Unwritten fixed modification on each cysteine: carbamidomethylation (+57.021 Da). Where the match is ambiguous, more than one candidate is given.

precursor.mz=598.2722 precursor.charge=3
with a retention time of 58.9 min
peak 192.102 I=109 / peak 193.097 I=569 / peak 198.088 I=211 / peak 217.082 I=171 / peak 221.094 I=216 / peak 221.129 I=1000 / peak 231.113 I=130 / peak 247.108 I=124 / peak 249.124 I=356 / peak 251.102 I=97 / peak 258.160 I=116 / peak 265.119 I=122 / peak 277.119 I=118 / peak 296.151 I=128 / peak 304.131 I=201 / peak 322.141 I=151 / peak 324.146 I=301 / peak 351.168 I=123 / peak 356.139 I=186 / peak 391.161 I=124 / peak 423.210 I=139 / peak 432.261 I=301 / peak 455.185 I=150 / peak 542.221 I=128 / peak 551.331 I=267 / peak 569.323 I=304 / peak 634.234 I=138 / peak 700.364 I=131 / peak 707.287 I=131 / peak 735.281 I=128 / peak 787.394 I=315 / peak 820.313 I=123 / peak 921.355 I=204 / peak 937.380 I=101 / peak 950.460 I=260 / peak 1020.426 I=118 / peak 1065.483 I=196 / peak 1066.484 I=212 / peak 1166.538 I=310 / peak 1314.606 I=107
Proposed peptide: ASGYTFTDYSMHWVK (0.99)
Theoretical neutral mass: 1791.7927 Da
Precursor error: +1.2 ppm
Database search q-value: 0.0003
Order taken from the database: A1-F6, W13-K15
Explained peaks:
198.09,b3-H2O
304.13,internal GYT-H2O
322.14,internal GYT
356.14,internal SMH
432.26,y3
455.19,internal MHW
542.22,internal SMHW
569.32,y4
700.36,y5
787.39,y6
950.46,y7
1065.48,y8
1066.48,y8 isotope
1166.54,y9

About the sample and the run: Peptides were generated by digestion with trypsin. MS instrument: Q Exactive | fragmentation: HCD.